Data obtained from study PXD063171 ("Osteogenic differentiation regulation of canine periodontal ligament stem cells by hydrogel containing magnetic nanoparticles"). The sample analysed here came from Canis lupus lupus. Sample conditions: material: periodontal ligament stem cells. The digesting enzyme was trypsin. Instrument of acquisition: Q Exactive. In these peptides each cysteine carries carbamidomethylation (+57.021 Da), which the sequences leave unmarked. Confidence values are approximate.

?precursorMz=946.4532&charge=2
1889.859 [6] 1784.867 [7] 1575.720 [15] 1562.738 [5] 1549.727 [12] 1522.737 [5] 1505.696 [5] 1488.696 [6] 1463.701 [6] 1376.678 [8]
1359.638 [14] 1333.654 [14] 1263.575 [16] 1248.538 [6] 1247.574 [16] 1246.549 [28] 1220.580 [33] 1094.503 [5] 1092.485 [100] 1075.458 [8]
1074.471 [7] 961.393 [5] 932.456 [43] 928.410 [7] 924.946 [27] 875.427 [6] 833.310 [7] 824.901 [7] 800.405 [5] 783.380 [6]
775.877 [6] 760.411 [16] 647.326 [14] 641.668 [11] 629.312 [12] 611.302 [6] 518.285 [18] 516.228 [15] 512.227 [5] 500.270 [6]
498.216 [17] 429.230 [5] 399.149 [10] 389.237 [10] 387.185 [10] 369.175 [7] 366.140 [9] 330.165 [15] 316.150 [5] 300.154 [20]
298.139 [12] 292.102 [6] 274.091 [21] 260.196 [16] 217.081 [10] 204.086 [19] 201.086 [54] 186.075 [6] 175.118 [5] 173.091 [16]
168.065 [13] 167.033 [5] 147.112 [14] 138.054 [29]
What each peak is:
y1	147.11
a2	173.09
b2	201.09
internal-SE	217.08
y2	260.20
internal-EVS-H2O	298.14
b3	300.15
internal-EVS	316.15
internal-SEL	330.17
b4-H2O	369.18
b4	387.19
y3	389.24
internal-VSEL	429.23
b5-H2O	498.22
y4-H2O	500.27
b5	516.23
y4	518.29
b6-H2O	611.30
b6	629.31
y5	647.33
y6	760.41
b7-NH3	783.38
b7	800.41
y7	875.43
y8	932.46
y9-H2O	1074.47
y9-NH3	1075.46
y9	1092.49
y10-NH3	1246.55
y10	1263.58
y11-NH3	1359.64
y11	1376.68
y12-NH3	1488.70
y12	1505.70
y13-NH3	1575.72
Best hit: AEVSELK(+43.01)CGDLEEELK, probability 0.90
PTMs: carbamylation on K7
Formula: C78H130N20O32S
Calculated monoisotopic mass: 1890.8881 Da
Mass error: +2.0 ppm
Intensity explained: 64%
Bond coverage: 14 of 15
From protein: Ras-related protein SEC4 (TPM4, A0A8I3Q4E9)
Observed mass: 1890.892 Da
Residues the ladder does not order: A1-E2